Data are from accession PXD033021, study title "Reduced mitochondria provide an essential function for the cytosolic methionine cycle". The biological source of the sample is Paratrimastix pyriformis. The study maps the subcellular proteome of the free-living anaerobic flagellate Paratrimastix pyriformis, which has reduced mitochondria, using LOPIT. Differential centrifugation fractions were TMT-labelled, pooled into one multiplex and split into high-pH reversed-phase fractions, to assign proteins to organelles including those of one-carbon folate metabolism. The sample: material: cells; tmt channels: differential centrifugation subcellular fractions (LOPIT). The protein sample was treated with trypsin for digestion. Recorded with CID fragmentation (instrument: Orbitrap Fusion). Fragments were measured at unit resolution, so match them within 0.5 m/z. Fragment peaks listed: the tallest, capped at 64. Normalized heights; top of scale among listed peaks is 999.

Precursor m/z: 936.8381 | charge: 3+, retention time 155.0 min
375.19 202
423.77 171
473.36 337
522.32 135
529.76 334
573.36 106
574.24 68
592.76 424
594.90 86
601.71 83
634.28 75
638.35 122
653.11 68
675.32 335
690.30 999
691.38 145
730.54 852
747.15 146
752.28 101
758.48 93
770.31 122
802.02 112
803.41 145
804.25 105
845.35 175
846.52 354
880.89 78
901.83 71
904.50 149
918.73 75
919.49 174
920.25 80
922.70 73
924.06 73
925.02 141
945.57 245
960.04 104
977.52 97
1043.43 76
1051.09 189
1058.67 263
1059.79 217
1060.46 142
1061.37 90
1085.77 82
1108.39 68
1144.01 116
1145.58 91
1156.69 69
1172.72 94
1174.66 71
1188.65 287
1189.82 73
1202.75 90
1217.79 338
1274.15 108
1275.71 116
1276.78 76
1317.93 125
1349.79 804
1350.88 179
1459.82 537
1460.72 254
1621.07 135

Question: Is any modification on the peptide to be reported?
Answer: Yes, report a TMT 6/10/11-plex tag on the N-terminus.

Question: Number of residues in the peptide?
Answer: The peptide is 25 residues long.

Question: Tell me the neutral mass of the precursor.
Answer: Computed: 2807.492 Da. Method: (m/z − 1.00728) × 3.

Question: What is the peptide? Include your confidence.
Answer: (tmt)-STSEIVVLSGFPSSPNSSLPAFLSR
Match confidence: 0.99
Could also be: none

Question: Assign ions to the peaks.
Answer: y3 (375.19), b6²⁺ (423.77), b7²⁺ (473.36), y4 (522.32), b8²⁺ (529.76), y11²⁺ (594.90), b4 (634.28), y12²⁺ (638.35), b11²⁺ (675.32), y6 (690.30), y6 iso1 (691.38), y14²⁺ (730.54), b13-H2O²⁺ (758.48), b14-H2O²⁺ (802.02), y7 (803.41), b6 (846.52), b7 (945.57), b17²⁺ (960.04), y9 (977.52), b19-H2O²⁺ (1051.09), b8 (1058.67), b8 iso1 (1059.79), b19²⁺ (1060.46), b9 (1145.58), a10 (1174.66), y11 (1188.65), y11 iso1 (1189.82), b10 (1202.75), b22²⁺ (1217.79), b23²⁺ (1274.15), y12 (1275.71), y12 iso1 (1276.78), b24²⁺ (1317.93), b11 (1349.79), b11 iso1 (1350.88), y14 (1459.82), y14 iso1 (1460.72)

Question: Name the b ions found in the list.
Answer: b4, b6, b7, b8, b9, b10, b11, b17, b19, b22, b23 and b24.

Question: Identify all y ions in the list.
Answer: y3, y4, y6, y7, y9, y11, y12 and y14.

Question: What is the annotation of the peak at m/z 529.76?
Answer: For m/z 529.76, the assignment is b8²⁺: the first 8 residues (STSEIVVL), charge 2+.

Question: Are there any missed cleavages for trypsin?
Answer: None present.